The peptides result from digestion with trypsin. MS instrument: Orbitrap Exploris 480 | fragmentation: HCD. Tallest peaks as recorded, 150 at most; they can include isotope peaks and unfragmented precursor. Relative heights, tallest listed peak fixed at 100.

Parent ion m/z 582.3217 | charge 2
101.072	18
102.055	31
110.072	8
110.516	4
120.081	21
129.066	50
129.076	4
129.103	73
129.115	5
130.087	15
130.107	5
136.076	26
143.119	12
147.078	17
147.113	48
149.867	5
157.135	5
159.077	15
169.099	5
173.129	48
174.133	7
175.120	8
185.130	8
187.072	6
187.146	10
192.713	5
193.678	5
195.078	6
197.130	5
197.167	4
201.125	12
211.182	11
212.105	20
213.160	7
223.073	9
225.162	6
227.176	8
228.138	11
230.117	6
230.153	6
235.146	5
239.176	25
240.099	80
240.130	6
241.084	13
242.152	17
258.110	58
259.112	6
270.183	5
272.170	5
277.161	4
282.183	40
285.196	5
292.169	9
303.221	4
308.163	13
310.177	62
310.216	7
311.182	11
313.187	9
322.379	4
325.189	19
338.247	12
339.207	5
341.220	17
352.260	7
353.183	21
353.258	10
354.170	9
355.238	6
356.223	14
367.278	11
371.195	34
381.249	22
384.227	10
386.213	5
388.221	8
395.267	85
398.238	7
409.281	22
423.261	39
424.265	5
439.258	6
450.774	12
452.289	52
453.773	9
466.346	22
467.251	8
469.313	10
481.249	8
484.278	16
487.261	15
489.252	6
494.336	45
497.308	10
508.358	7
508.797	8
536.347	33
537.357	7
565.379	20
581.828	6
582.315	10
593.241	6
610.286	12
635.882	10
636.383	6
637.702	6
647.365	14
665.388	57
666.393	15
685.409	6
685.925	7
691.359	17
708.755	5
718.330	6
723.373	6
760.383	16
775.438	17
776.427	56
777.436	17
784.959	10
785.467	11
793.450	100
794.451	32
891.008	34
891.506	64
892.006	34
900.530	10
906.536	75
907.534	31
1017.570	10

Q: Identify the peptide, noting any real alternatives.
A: EQIQELLYK 0.99

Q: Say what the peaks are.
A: Imm-Q 101.072; a1 102.055; y1-H2O 129.103; y1-NH3 130.087; y1-H2O isotope 130.107; Imm-Y 136.076; y1 147.113; internal LL 227.176; a2 230.117; b2-H2O 240.099; b2-NH3 241.084; internal QI 242.152; b2 258.110; b2 isotope 259.112; y2-H2O 292.169; y2 310.177; y2 isotope 311.182; b3-H2O 353.183; b3-NH3 354.170; internal ELL 356.223; b3 371.195; y6-H2O 2+ 388.221; y3 423.261; y3 isotope 424.265; y7 2+ 453.773; b4-H2O 481.249; internal IQEL 484.278; y8-H2O 2+ 508.797; y4 536.347; b5-H2O 610.286; y5 665.388; y5 isotope 666.393; b6-H2O 723.373; y6-H2O 775.438; y6-NH3 776.427; y6-NH3 isotope 777.436; y6 793.450; y6 isotope 794.451; y7 906.536; y7 isotope 907.534; y8-NH3 1017.570

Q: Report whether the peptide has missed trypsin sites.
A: No missed cleavages.

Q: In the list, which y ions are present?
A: y1, y2, y3, y4, y5, y6 and y7.